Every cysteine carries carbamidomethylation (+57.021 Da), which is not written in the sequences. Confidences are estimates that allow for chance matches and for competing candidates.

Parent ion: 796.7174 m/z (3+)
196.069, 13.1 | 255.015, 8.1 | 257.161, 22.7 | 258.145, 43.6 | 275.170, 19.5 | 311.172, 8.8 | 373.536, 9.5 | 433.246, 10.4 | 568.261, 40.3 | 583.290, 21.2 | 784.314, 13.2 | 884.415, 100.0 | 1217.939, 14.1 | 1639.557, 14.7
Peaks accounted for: 275.170 [y2 +QK], 433.246 [y4 +SA], 583.290 [b5], 884.415 [b8 +VSD], 568.261 [b10 2+ +HN], 257.161 [y2-H2O], 258.145 [y2-NH3]
Proposed peptide: RAPEEVSDHNYESIQVTSAQK
Assignment confidence: 90%
Modifications: none
Chemical formula: C100H158N30O38
Precursor error: -2.1 ppm
Matched intensity: 76%
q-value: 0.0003
Protein match: Delta(3,5)-Delta(2,4)-dienoyl-CoA isomerase, mitochondrial (Ech1, O35459)
Taxon: Mus musculus

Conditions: Sample: Mus musculus. The sample: material: heart mitochondria; extract: digitonin, BN-PAGE gel slices. The proteins were cleaved with trypsin. MS used: Q Exactive. The peak lists were processed by MaxQuant, which moves fragments of known charge to their 1+ m/z.